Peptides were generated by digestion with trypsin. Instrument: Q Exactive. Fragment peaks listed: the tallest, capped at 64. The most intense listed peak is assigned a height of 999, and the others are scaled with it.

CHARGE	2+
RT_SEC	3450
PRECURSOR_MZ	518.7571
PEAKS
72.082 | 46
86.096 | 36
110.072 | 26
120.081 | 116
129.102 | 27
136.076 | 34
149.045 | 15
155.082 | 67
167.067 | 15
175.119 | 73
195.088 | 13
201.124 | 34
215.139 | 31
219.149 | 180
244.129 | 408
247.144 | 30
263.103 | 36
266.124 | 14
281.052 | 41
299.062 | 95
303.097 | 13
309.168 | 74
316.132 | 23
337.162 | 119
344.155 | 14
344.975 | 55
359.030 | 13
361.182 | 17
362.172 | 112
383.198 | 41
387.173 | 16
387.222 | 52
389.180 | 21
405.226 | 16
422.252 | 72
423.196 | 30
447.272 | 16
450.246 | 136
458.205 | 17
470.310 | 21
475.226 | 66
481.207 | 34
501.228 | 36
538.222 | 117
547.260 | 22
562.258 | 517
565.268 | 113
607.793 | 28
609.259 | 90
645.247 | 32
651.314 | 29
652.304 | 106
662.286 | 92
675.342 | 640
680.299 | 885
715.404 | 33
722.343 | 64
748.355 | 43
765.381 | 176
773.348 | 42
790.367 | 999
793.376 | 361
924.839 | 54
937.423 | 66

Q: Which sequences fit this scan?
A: {"VFDISNADR": 0.99}

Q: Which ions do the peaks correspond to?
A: y7+ (790.367); y6+ (675.342); y5+ (562.258); a2+ (219.149); imm(F) (120.081); b3+ (362.172); y1+ (175.119); y4+ (475.226); imm(V) (72.082); y7-NH3+ (773.348); imm(L/I) (86.096); int(FD) (263.103); int(IS) (201.124); b2+ (247.144); y3+ (361.182); y7-NH3++ (387.173)

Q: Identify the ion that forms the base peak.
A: m/z 790.367 is identified as y7+, representing the last 7 residues (DISNADR), charge 1+.

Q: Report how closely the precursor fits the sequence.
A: From the calculated m/z, 518.7565, an error of +1.1 ppm follows.